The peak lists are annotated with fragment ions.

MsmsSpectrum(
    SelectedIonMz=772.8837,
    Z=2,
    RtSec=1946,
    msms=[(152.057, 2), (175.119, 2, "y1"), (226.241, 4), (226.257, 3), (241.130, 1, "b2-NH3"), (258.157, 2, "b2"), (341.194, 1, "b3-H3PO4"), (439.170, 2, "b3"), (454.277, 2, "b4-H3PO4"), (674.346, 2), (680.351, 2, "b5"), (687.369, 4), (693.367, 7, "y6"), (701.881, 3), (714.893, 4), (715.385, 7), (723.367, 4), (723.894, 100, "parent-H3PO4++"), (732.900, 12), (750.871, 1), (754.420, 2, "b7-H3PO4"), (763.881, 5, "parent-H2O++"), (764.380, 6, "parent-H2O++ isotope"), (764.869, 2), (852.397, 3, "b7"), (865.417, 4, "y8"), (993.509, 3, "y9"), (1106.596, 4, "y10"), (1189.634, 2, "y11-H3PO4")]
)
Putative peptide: TRT(+79.97)LKGDSQFGVR [secure]
Modifications: phosphorylation on T3
Calculated mass: 1543.7508 Da
Mass error: +1.3 ppm
Explained intensity: 75%
Bond coverage: 6 of 12
Order not shown by the fragments: T1-R2, G6-D7, S8-V12

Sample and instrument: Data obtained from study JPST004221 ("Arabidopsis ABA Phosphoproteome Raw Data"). The sample material stems from Arabidopsis thaliana. The sample: strain: Col-0; genotype: wild type; material: root; treatment: abscisic acid (ABA); dose: 50 µM; time: 0 min; extract: phosphopeptide enrichment (HAMMOC). The peptides come from proteins digested with trypsin. Fragmentation: HCD; instrument: Q Exactive.